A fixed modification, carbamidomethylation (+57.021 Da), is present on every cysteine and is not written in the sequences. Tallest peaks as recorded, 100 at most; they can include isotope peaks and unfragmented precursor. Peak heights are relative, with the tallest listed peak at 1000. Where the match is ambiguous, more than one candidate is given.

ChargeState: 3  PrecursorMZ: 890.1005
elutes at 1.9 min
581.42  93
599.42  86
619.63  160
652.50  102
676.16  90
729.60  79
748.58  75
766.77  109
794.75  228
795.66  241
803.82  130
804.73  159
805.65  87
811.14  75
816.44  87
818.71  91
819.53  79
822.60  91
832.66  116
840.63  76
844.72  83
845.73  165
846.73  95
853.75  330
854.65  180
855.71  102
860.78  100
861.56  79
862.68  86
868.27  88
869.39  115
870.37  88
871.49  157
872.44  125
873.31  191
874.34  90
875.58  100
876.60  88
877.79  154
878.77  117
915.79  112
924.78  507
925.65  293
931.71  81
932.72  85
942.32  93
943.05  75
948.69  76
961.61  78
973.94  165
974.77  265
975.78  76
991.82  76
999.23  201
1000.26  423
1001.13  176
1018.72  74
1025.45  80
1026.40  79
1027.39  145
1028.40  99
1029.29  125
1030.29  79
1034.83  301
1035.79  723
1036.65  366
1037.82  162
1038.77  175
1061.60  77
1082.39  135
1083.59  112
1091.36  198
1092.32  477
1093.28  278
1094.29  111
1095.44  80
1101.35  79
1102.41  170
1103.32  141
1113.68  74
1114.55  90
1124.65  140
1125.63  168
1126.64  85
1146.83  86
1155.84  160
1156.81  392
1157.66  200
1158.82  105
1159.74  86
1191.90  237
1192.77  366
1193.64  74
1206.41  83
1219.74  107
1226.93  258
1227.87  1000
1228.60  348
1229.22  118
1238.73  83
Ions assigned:
b6 599.42
b16^2 853.75
y16^2 1000.26
y17^2 1035.79
b10 1061.60
y18^2 1092.32
y19^2 1156.81
y21^2 1227.87
Rank 1: TLAAELADEFLAIYNANH(ox)LDEYR [long shot]

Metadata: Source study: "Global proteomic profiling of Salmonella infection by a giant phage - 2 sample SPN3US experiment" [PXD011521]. Proteolytic enzyme: trypsin. The data come from LTQ Orbitrap Velos. Fragments were measured at unit resolution, so match them within 0.5 m/z.